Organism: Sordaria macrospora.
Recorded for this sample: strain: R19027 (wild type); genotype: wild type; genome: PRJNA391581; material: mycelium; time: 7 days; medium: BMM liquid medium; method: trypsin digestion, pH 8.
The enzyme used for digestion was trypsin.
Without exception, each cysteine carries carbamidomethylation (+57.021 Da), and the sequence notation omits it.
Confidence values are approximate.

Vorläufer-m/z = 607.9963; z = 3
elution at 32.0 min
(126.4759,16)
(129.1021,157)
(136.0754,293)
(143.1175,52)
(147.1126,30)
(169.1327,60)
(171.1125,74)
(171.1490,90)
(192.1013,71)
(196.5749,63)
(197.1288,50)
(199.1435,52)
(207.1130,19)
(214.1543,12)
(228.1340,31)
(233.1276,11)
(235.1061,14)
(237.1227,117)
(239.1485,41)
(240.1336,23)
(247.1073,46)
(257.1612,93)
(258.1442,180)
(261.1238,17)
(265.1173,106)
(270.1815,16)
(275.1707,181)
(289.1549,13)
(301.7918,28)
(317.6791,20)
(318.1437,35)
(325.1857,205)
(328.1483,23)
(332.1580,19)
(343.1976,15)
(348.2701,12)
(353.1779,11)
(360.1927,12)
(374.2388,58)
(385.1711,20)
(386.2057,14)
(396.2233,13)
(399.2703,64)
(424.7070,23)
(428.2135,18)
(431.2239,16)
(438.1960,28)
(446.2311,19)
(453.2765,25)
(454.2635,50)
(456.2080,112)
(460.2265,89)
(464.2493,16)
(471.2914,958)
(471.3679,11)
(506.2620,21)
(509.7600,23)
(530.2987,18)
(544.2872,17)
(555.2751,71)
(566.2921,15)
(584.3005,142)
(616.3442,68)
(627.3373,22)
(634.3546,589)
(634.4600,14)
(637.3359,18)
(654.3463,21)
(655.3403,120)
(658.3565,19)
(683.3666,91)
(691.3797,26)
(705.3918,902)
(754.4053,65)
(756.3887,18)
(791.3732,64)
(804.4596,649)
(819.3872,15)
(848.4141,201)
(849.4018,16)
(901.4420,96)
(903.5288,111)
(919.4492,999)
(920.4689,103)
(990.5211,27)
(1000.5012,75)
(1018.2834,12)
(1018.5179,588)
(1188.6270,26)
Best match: YTAKPTEGAVVAYPVQK, high, 99%
Molecular formula: C84H132N20O25 | Precursor error: -0.1 ppm | Share of listed intensity explained: 84% | Bond coverage: 11 of 16 | From protein: Uncharacterized protein (SMACR_09199, A0A8S9A4K1) | Location: 325-341 | Species: Sordaria macrospora
Fragment ions:
m/z 129.10: y1-H2O+
m/z 136.08: Imm-Y
m/z 143.12: AV-CO internal
m/z 147.11: y1+
m/z 169.13: PV-CO internal
m/z 171.11: AV internal
m/z 171.15: VV-CO internal
m/z 197.13: PV internal
m/z 199.14: VV internal
m/z 207.11: AY-CO internal
m/z 228.13: VQ internal
m/z 233.13: YP-CO internal
m/z 235.11: AY internal
m/z 237.12: a2+
m/z 247.11: b2-H2O+
m/z 257.16: y2-H2O+
m/z 258.14: y2-NH3+
m/z 261.12: YP internal
m/z 265.12: b2+
m/z 270.18: AVV internal
m/z 275.17: y2+
m/z 317.68: y5++
m/z 318.14: b3-H2O+
m/z 325.19: PVQ internal
m/z 328.15: PTE internal
m/z 332.16: AYP internal
m/z 360.19: YPV internal
m/z 374.24: y3+
m/z 385.17: PTEG internal
m/z 424.71: b8++
m/z 454.26: y4-NH3+
m/z 456.21: PTEGA internal
m/z 460.23: b9++
m/z 464.25: b4+
m/z 471.29: y4+
m/z 509.76: b10++
m/z 555.28: PTEGAV internal
m/z 634.35: y5+
m/z 705.39: y6+
m/z 804.46: y7+
m/z 848.41: b8+
m/z 901.44: b9-H2O+
m/z 903.53: y8+
m/z 919.45: b9+
m/z 990.52: a10+
m/z 1000.50: b10-H2O+
m/z 1018.52: b10+
m/z 1188.63: b12+